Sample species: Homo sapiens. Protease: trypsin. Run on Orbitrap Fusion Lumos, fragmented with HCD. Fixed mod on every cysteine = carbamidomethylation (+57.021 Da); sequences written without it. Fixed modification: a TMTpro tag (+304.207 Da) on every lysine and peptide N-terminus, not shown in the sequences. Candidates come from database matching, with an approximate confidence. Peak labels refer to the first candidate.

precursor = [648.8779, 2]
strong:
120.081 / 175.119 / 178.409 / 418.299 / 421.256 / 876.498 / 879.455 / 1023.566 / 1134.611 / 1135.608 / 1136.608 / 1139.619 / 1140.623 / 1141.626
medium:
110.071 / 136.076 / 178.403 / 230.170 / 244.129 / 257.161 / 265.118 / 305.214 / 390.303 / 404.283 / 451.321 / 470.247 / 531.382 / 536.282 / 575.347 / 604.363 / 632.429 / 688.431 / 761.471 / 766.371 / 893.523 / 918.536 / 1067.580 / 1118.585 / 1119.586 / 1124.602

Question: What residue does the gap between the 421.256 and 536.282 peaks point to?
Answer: Measured gap 115.026 versus residue mass 115.027: a match to aspartate (D).

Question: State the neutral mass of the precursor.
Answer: Result 1295.741 Da; calc: (m/z − 1.00728) × 2.

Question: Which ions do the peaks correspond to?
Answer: 175.119 -> y(1) +R, 421.256 -> y(3) +FV, 536.282 -> y(4) +D, 766.371 -> y(6) +TE, 879.455 -> y(7) +I, 418.299 -> b(1) +L, 531.382 -> b(2) +I, 632.429 -> b(3) +T, 761.471 -> b(4) +E, 876.498 -> b(5) +D, 1023.566 -> b(6) +F, 257.161 -> y(2)-NH3, 390.303 -> a(1), 120.081 -> Imm-F, 305.214 -> tag ion

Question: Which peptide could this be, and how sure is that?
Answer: LITEDFVR
Certainty: 99%